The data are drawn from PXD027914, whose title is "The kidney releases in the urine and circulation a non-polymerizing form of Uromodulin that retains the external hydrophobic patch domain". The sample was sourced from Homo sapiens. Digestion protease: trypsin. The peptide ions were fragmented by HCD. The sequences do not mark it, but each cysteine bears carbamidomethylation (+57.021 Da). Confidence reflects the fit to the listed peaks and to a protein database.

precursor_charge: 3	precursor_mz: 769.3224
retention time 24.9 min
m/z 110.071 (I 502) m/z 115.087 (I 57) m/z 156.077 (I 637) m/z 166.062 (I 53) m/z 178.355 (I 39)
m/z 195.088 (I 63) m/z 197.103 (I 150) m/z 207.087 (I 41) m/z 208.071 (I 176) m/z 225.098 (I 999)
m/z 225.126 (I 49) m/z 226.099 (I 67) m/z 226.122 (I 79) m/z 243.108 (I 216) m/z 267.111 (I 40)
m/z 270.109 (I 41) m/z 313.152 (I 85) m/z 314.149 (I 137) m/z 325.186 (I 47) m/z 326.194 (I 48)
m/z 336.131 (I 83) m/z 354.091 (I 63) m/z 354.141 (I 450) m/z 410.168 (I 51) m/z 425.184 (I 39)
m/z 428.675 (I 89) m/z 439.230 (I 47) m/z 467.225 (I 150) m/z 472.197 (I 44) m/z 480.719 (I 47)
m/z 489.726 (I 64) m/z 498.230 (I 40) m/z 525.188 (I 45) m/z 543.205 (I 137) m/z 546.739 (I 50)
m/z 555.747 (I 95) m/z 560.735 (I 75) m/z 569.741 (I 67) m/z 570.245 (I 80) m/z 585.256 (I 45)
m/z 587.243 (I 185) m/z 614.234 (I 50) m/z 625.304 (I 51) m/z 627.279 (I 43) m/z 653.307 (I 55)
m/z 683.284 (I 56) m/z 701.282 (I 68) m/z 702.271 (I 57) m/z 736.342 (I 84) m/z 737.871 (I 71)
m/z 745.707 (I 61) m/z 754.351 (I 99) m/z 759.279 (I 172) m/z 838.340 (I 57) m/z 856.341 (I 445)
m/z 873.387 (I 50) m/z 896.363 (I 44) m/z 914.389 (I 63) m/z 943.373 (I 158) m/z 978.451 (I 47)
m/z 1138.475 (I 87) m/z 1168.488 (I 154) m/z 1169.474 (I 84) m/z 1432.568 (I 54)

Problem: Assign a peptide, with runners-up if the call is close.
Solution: SHEIWTHSCPQSPGN(deam)GTDASH
Reliability: 98%

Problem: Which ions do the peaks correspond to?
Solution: imm H 110.07 | y1 156.08 | a2 197.10 | b2-H2O 207.09 | b2 225.10 | b2+i 226.10 | y2 243.11 | internal HE 267.11 | internal PGN(deam) 270.11 | internal PQS 313.15 | y3 314.15 | b3-H2O 336.13 | b3 354.14 | y9^2 428.68 | a4 439.23 | b4 467.23 | y10^2 472.20 | b8-H2O^2 480.72 | b8^2 489.73 | internal PGN(deam)GTD 543.21 | b9-H2O^2 560.74 | b9^2 569.74 | b9^2+i 570.25 | y6 587.24 | b5 653.31 | y7 702.27 | b6-H2O 736.34 | b6 754.35 | y9-H2O 838.34 | y9 856.34 | y10 943.37 | b8 978.45 | b9 1138.48 | y12 1168.49